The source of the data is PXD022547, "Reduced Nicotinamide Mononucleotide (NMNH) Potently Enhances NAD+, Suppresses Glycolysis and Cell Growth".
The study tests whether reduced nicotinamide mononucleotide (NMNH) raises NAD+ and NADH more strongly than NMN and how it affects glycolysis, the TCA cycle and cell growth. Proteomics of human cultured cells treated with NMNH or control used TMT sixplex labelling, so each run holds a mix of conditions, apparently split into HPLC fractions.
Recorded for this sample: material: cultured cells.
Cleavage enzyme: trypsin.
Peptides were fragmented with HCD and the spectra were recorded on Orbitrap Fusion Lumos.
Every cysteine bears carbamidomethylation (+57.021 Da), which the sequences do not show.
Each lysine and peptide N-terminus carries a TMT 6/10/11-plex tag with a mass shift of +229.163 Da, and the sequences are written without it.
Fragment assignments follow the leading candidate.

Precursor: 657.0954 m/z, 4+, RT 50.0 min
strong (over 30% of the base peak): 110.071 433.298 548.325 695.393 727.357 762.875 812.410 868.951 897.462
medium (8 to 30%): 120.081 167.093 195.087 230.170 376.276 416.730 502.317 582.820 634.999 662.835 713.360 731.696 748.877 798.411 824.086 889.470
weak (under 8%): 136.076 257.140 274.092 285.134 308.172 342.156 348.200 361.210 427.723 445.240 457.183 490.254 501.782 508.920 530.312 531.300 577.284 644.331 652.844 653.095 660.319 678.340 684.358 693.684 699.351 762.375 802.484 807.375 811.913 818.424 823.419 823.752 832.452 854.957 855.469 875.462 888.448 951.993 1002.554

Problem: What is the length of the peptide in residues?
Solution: Number of residues: 17.

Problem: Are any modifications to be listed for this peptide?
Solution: Yes, deamidation on N15.

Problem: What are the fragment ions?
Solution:
  376.276 y1+ +K
  433.298 y2+ +G
  548.325 y3+ +N(+0.98)
  695.393 y4+ +F
  348.200 y4++
  832.452 y5+ +H
  416.730 y5++
  889.470 y6+ +G
  445.240 y6++
  1002.554 y7+ +I
  501.782 y7++
  361.210 b1+ +M
  490.254 b2+ +E
  577.284 b3+ +S
  807.375 b5+ +TE
  582.820 b6++ +K
  662.835 b7++ +C
  727.357 b8++ +E
  762.875 b9++ +A
  812.410 b10++ +V
  868.951 b11++ +I
  897.462 b12++ +G
  644.331 b13+++ +H
  731.696 b15+++ +FN(+0.98)
  530.312 y3-H2O+
  531.300 y3-NH3+
  660.319 b4-H2O+
  652.844 prec-NH3++++
  167.093 internal GH-CO
  195.087 internal GH
  257.140 internal HF-CO
  285.134 internal HF
  308.172 internal IGH
  342.156 internal GHF
  457.183 internal GHFN(+0.98)
  110.071 imm H
  120.081 imm F
  230.170 intact tag
  653.095 prec-NH3++++ isotope

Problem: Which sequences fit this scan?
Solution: MESTEKCEAVIGHFN(+0.98)GK
Confidence: 0.99

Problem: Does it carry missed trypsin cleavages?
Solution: 1 missed, following K6.